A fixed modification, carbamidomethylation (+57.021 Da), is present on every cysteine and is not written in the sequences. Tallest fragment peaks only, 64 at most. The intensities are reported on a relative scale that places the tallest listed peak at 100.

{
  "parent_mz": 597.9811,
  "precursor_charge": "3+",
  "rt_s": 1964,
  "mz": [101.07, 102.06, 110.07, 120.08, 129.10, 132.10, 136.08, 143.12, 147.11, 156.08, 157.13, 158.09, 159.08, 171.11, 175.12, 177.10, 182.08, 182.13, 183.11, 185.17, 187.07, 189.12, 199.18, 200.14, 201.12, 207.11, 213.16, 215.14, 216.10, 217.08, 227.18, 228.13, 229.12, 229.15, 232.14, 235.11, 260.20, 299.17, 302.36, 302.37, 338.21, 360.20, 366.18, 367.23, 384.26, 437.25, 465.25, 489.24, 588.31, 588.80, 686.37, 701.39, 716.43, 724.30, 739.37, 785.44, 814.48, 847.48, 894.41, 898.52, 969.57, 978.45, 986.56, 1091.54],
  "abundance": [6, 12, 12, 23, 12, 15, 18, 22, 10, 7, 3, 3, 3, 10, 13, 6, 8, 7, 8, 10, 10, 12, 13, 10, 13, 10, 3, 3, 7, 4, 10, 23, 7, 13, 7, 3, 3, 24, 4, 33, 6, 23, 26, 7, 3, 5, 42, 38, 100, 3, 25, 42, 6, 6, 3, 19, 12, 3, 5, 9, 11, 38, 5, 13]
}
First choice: DIHVPETGELIVEQGR
Match confidence: firm, 99%
Modifications: none; Elemental formula: C77H126N22O27; Theoretical neutral mass: 1790.9163 Da; Bonds covered: 10 of 15; Protein: DNA-directed RNA polymerase subunit beta (rpoB, O86094); Position in protein: 267-282; Protein's organism: Legionella pneumophila; Cleavage: one end was not made by the enzyme
Peak assignments: 101.07 (Imm-Q), 102.06 (Imm-E), 110.07 (Imm-H), 158.09 (y1-17), 159.08 (int. TG), 175.12 (y1), 185.17 (int. IV-28), 187.07 (int. GE), 199.18 (int. LI-28), 201.12 (a2), 213.16 (int. IV), 227.18 (int. LI), 229.12 (b2), 232.14 (y2), 360.20 (y3), 366.18 (b3), 437.25 (a4), 465.25 (b4), 489.24 (y4), 588.31 (y5), 701.39 (y6), 814.48 (y7), 978.45 (b9), 1091.54 (b10)

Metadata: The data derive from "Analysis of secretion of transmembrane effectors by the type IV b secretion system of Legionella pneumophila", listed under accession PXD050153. In terms of species, the sample is from Legionella pneumophila. Digestion of the proteins employed trypsin. Peptides were fragmented with HCD and the spectra were recorded on Q Exactive.